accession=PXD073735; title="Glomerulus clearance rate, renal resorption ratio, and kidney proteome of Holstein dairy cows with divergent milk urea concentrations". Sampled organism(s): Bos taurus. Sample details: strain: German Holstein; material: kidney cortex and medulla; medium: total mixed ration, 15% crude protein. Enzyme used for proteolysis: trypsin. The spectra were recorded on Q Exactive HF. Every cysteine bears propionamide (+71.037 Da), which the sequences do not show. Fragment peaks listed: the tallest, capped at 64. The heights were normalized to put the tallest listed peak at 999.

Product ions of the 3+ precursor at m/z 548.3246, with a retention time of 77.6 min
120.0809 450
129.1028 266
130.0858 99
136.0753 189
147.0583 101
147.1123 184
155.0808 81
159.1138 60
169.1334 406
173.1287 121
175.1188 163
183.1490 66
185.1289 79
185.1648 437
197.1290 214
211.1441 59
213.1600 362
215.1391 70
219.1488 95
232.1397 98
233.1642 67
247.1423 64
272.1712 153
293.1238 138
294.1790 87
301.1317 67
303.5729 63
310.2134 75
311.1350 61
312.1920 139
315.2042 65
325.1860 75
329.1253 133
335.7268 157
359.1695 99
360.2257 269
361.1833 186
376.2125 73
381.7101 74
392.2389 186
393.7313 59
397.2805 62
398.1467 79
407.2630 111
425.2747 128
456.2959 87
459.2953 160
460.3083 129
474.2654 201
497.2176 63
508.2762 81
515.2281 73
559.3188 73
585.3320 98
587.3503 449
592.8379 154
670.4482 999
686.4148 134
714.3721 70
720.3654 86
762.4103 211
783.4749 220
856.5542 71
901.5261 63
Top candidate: IVFVPGCSVPLTIVK (near certain, 99%)
Modifications: only the fixed ones
Chemical formula: C78H131N17O19S
Calculated monoisotopic mass: 1641.9528 Da
Precursor error: -0.5 ppm
Share of listed intensity explained: 45%
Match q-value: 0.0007
Protein match: Arginine--tRNA ligase, cytoplasmic (RARS1, A7YW98)
Position in protein: 363-377
Observed mass: 1641.952 Da
Order taken from the database: I1-V2, P5-C7, S8-V9, P10-L11, T12-V14
Ion assignments:
| m/z | ion |
|---|---|
| 147.1123 | y1 |
| 460.3083 | y4 |
| 670.4482 | y6 |
| 335.7268 | y6^2 |
| 856.5542 | y8 |
| 592.8379 | y11^2 |
| 213.1600 | b2 |
| 360.2257 | b3 |
| 459.2953 | b4 |
| 129.1028 | y1-H2O |
| 130.0858 | y1-NH3 |
| 185.1648 | a2 |
| 294.1790 | internal-PLT-H2O |
| 310.2134 | internal-VPL |
| 312.1920 | internal-PLT |
| 329.1253 | internal-PGC |
| 425.2747 | internal-PLTI |
| 515.2281 | internal-PGCSV |
| 120.0809 | F immonium |